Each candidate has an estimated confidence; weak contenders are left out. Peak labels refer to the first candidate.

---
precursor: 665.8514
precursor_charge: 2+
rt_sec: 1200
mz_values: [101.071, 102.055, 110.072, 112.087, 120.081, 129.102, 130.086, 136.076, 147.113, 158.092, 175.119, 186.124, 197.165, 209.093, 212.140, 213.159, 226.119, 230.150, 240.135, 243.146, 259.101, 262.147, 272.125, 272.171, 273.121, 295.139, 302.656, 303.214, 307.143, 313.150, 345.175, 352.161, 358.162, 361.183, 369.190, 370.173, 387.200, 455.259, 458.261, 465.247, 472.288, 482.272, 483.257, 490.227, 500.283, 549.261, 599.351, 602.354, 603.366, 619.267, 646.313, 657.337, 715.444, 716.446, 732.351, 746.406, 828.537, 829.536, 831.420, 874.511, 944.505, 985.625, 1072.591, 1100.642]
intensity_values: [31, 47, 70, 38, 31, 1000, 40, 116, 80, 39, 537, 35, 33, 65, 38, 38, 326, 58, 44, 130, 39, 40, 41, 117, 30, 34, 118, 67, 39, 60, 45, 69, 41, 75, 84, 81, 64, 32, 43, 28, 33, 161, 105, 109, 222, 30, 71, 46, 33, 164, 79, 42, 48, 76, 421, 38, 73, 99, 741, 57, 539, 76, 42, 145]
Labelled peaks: [(102.055, "imm(E)"), (112.087, "imm(R-NH3)"), (158.092, "y1-NH3"), (175.119, "y1"), (213.159, "LV internal"), (243.146, "NK internal"), (259.101, "b3"), (273.121, "y2-NH3"), (361.183, "y3"), (369.190, "b4-H2O"), (370.173, "b4-NH3"), (387.200, "b4"), (472.288, "a5"), (482.272, "b5-H2O"), (483.257, "b5-NH3"), (490.227, "y4"), (500.283, "b5"), (599.351, "b6"), (619.267, "y5"), (657.337, "p-NH3++"), (732.351, "y6"), (831.420, "y7"), (944.505, "y8"), (1072.591, "y9")]
Candidate peptides:
* GSNKLVLEEADR - 0.99
PTMs: none; Chemical formula: C55H95N17O21; Monoisotopic mass: 1329.6888 Da; Error: -0.4 ppm; Explained intensity: 52%; Cleavages seen: 8 of 11; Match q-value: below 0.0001; From protein: T-complex protein 1 subunit delta (EmuJ_000909400, A0A068YGI4); Residues: 380-391; Species: Echinococcus multilocularis; Neutral mass: 1329.688 Da

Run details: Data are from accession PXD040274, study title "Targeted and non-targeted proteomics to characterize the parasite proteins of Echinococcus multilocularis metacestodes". Source species: Echinococcus multilocularis. Enzyme used for proteolysis: trypsin. Dissociation method: HCD.